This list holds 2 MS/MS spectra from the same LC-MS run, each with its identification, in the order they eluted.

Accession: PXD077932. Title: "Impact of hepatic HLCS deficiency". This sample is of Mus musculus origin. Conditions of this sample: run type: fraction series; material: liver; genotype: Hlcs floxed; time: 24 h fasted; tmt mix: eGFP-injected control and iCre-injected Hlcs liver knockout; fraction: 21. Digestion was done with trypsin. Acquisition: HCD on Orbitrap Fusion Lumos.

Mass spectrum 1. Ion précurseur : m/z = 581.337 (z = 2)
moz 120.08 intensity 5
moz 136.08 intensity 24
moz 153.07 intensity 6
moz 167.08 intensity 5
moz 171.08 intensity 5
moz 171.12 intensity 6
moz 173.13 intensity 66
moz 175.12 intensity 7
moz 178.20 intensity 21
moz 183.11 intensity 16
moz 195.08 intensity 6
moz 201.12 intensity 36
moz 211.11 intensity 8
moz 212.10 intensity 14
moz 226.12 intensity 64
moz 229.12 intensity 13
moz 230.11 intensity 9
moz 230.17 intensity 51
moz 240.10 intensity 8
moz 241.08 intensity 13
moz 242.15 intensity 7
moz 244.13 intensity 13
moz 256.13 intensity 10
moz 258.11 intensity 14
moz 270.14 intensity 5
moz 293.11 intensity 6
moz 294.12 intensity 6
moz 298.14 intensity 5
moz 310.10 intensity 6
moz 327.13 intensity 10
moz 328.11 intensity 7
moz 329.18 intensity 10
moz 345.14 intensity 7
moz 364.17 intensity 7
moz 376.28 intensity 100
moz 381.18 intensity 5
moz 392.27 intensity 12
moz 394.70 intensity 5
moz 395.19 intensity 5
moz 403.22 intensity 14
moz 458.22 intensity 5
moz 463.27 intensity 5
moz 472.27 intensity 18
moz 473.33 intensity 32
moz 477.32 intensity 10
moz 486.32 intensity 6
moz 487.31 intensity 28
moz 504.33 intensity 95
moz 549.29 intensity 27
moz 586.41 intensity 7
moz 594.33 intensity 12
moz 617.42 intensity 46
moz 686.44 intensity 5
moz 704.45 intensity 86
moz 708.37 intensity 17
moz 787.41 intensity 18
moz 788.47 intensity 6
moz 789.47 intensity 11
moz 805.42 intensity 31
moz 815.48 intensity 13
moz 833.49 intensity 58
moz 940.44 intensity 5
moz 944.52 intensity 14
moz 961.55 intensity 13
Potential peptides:
1) SLQESLQK[+229.1629] (very high)
Fragment annotation:
moz 120.08 intensity 5 ann none
moz 136.08 intensity 24 ann none
moz 153.07 intensity 6 ann none
moz 167.08 intensity 5 ann none
moz 171.08 intensity 5 ann none
moz 171.12 intensity 6 ann none
moz 173.13 intensity 66 ann a2
moz 175.12 intensity 7 ann none
moz 178.20 intensity 21 ann none
moz 183.11 intensity 16 ann b2-18
moz 195.08 intensity 6 ann none
moz 201.12 intensity 36 ann b2
moz 211.11 intensity 8 ann none
moz 212.10 intensity 14 ann none
moz 226.12 intensity 64 ann none
moz 229.12 intensity 13 ann none
moz 230.11 intensity 9 ann internal-QE-28
moz 230.17 intensity 51 ann cleaved tag
moz 240.10 intensity 8 ann internal-QE-18
moz 241.08 intensity 13 ann none
moz 242.15 intensity 7 ann internal-LQ
moz 244.13 intensity 13 ann none
moz 256.13 intensity 10 ann none
moz 258.11 intensity 14 ann internal-QE
moz 270.14 intensity 5 ann none
moz 293.11 intensity 6 ann none
moz 294.12 intensity 6 ann none
moz 298.14 intensity 5 ann none
moz 310.10 intensity 6 ann none
moz 327.13 intensity 10 ann internal-QES-18
moz 328.11 intensity 7 ann none
moz 329.18 intensity 10 ann b3
moz 345.14 intensity 7 ann internal-QES
moz 364.17 intensity 7 ann none
moz 376.28 intensity 100 ann y1
moz 381.18 intensity 5 ann none
moz 392.27 intensity 12 ann none
moz 394.70 intensity 5 ann none
moz 395.19 intensity 5 ann none
moz 403.22 intensity 14 ann none
moz 458.22 intensity 5 ann b4
moz 463.27 intensity 5 ann none
moz 472.27 intensity 18 ann y6-18^2
moz 473.33 intensity 32 ann none
moz 477.32 intensity 10 ann none
moz 486.32 intensity 6 ann y2-18
moz 487.31 intensity 28 ann y2-17
moz 504.33 intensity 95 ann y2
moz 549.29 intensity 27 ann none
moz 586.41 intensity 7 ann none
moz 594.33 intensity 12 ann none
moz 617.42 intensity 46 ann y3
moz 686.44 intensity 5 ann y4-18
moz 704.45 intensity 86 ann y4
moz 708.37 intensity 17 ann none
moz 787.41 intensity 18 ann none
moz 788.47 intensity 6 ann none
moz 789.47 intensity 11 ann none
moz 805.42 intensity 31 ann none
moz 815.48 intensity 13 ann y5-18
moz 833.49 intensity 58 ann y5
moz 940.44 intensity 5 ann none
moz 944.52 intensity 14 ann y6-17
moz 961.55 intensity 13 ann y6

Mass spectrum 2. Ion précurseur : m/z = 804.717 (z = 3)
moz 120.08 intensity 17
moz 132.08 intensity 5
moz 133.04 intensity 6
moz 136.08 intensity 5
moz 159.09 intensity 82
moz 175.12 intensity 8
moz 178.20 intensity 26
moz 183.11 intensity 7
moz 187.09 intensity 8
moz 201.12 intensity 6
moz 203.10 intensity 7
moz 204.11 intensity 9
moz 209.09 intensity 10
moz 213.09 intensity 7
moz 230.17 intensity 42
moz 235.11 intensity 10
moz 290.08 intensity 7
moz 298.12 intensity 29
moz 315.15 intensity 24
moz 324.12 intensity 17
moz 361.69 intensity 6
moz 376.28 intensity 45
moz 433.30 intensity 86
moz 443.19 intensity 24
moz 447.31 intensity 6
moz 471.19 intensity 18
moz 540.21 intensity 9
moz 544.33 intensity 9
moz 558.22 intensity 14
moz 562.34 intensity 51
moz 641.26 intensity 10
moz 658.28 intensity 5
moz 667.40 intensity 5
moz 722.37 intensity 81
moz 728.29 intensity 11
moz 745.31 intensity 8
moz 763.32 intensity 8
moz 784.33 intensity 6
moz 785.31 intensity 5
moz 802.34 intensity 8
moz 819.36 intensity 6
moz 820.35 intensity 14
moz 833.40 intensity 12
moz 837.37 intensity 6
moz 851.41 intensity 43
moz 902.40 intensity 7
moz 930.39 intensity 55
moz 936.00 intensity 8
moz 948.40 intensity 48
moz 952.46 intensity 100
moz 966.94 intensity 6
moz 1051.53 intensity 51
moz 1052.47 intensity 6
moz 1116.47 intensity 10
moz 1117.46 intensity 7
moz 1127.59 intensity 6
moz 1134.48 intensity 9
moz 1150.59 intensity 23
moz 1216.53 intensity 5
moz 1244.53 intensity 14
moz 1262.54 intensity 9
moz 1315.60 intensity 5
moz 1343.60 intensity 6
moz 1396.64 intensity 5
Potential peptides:
1) QPDFSTSGQWQVVTEC[+57.0215]EGK[+229.1629] (very high)
Fragment annotation:
moz 120.08 intensity 17 ann immonium F
moz 132.08 intensity 5 ann none
moz 133.04 intensity 6 ann immonium C(cam)
moz 136.08 intensity 5 ann none
moz 159.09 intensity 82 ann immonium W
moz 175.12 intensity 8 ann none
moz 178.20 intensity 26 ann none
moz 183.11 intensity 7 ann internal-VT-18
moz 187.09 intensity 8 ann none
moz 201.12 intensity 6 ann internal-VT
moz 203.10 intensity 7 ann none
moz 204.11 intensity 9 ann none
moz 209.09 intensity 10 ann b2-17
moz 213.09 intensity 7 ann internal-PD
moz 230.17 intensity 42 ann cleaved tag
moz 235.11 intensity 10 ann internal-FS
moz 290.08 intensity 7 ann internal-EC[+57.0215]
moz 298.12 intensity 29 ann none
moz 315.15 intensity 24 ann internal-QW
moz 324.12 intensity 17 ann b3-17
moz 361.69 intensity 6 ann y4^2
moz 376.28 intensity 45 ann y1
moz 433.30 intensity 86 ann y2
moz 443.19 intensity 24 ann none
moz 447.31 intensity 6 ann none
moz 471.19 intensity 18 ann b4-17
moz 540.21 intensity 9 ann none
moz 544.33 intensity 9 ann y3-18
moz 558.22 intensity 14 ann b5-17
moz 562.34 intensity 51 ann y3
moz 641.26 intensity 10 ann none
moz 658.28 intensity 5 ann b6-18
moz 667.40 intensity 5 ann none
moz 722.37 intensity 81 ann y4
moz 728.29 intensity 11 ann none
moz 745.31 intensity 8 ann b7-18
moz 763.32 intensity 8 ann b7
moz 784.33 intensity 6 ann none
moz 785.31 intensity 5 ann none
moz 802.34 intensity 8 ann b8-18
moz 819.36 intensity 6 ann none
moz 820.35 intensity 14 ann b8
moz 833.40 intensity 12 ann y5-18
moz 837.37 intensity 6 ann none
moz 851.41 intensity 43 ann y5
moz 902.40 intensity 7 ann none
moz 930.39 intensity 55 ann b9-18
moz 936.00 intensity 8 ann none
moz 948.40 intensity 48 ann b9
moz 952.46 intensity 100 ann y6
moz 966.94 intensity 6 ann none
moz 1051.53 intensity 51 ann y7
moz 1052.47 intensity 6 ann none
moz 1116.47 intensity 10 ann b10-18
moz 1117.46 intensity 7 ann b10-17
moz 1127.59 intensity 6 ann none
moz 1134.48 intensity 9 ann b10
moz 1150.59 intensity 23 ann y8
moz 1216.53 intensity 5 ann none
moz 1244.53 intensity 14 ann b11-18
moz 1262.54 intensity 9 ann b11
moz 1315.60 intensity 5 ann none
moz 1343.60 intensity 6 ann b12-18
moz 1396.64 intensity 5 ann none